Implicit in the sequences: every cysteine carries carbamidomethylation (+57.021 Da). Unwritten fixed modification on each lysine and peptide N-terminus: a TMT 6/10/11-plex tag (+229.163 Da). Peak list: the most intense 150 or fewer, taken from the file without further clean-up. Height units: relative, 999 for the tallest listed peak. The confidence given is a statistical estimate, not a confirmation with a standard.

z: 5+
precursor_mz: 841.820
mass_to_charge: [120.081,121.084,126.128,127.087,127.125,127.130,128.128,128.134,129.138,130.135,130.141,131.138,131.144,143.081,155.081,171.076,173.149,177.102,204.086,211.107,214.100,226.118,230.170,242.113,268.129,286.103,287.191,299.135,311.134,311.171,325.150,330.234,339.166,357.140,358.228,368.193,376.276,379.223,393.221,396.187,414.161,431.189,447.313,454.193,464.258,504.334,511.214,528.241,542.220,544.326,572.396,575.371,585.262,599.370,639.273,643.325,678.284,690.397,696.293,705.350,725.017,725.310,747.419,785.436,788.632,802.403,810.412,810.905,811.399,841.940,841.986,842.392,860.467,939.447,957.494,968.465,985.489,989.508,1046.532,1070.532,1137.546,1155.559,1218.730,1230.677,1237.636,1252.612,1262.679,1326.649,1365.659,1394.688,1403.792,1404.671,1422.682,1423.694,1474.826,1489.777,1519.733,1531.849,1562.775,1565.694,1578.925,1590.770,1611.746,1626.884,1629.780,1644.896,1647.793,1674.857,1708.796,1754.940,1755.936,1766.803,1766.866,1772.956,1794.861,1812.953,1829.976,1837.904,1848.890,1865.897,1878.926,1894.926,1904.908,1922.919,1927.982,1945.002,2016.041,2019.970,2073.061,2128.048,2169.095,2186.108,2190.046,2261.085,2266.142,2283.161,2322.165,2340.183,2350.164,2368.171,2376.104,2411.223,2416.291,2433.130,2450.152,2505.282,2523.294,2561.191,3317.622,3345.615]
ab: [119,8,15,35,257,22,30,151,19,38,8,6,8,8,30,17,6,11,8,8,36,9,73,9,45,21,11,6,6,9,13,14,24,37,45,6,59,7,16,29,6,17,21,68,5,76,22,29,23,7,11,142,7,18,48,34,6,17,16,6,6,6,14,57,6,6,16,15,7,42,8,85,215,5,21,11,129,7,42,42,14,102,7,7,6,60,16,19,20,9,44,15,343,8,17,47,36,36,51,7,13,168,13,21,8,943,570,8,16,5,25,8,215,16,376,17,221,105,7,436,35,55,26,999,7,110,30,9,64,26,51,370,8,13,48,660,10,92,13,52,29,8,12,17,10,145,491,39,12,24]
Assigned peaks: 376.276: y1, 447.313: y2, 504.334: y3, 575.371: y4, 690.397: y5, 747.419: y6, 860.467: y7, 989.508: y8, 1046.532: y9, 1403.792: y10, 1474.826: y11, 1531.849: y12, 1644.896: y13, 1772.956: y14, 1829.976: y15, 1945.002: y16, 2016.041: y17, 2073.061: y18, 2186.108: y19, 2283.161: y20, 2340.183: y21, 2411.223: y22, 287.191: b1, 358.228: b2, 643.325: b5, 985.489: b8, 1155.559: b10, 1252.612: b11, 1365.659: b12, 1422.682: b13, 1519.733: b14, 1590.770: b15, 1647.793: b16, 1794.861: b17, 1865.897: b18, 1922.919: b19, 2019.970: b20, 2190.046: b22, 2261.085: b23, 2376.104: b24, 2433.130: b25, 2561.191: b26, 3345.615: b32, 1626.884: y13-18, 1754.940: y14-18, 1755.936: y14-17, 1812.953: y15-17, 1927.982: y16-17, 2169.095: y19-17, 2266.142: y20-17, 2322.165: y21-18, 968.465: b8-17, 1137.546: b10-18, 1404.671: b13-18, 1629.780: b16-18, 1904.908: b19-18, 330.234: a2, 957.494: a8, 1394.688: a13, 1562.775: a15, 1766.866: a17, 1837.904: a18, 1894.926: a19, 3317.622: a32, 127.087: internal GP-28, 143.081: internal P(+15.99)G-28, 155.081: internal GP, 171.076: internal P(+15.99)G, 211.107: internal PP(+15.99), 226.118: internal GPA, 242.113: internal QP(+15.99), 268.129: internal P(+15.99)GP, 286.103: internal P(+15.99)GD, 299.135: internal GQP(+15.99), 325.150: internal GPP(+15.99)G, 339.166: internal P(+15.99)GPA, 357.140: internal AP(+15.99)GD, 396.187: internal P(+15.99)GPAG, 414.161: internal DGQP(+15.99), 454.193: internal PP(+15.99)GAD, 511.214: internal PP(+15.99)GADG, 542.220: internal P(+15.99)GADGQ, 544.326: internal KGE, 599.370: internal P(+15.99)GAK, 785.436: internal P(+15.99)GAKGE, 120.081: immonium F, 230.170: tag ion, 126.128: reporter ion, 127.125: reporter ion, 127.130: reporter ion, 128.128: reporter ion, 128.134: reporter ion, 129.138: reporter ion, 130.135: reporter ion, 130.141: reporter ion, 131.138: reporter ion, 131.144: reporter ion, 121.084: immonium F isotope, 1423.694: b13 isotope
Interpretation: GAP(+15.99)GDRGEP(+15.99)GPP(+15.99)GPAGFAGPP(+15.99)GADGQP(+15.99)GAKGEP(+15.99)GDAGAK, 70% / other, 30%
Measured neutral mass: 4204.064 Da

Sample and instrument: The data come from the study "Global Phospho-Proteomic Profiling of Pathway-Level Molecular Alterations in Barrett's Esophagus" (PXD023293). Organism(s): Homo sapiens. Recorded for this sample: material: esophageal biopsy; multiplexed: Barrett's esophagus, paired adjacent normal and non-Barrett's control biopsies. Protease used: trypsin. MS instrument: Q Exactive HF-X. The peak lists were processed by MaxQuant, which moves fragments of known charge to their 1+ m/z.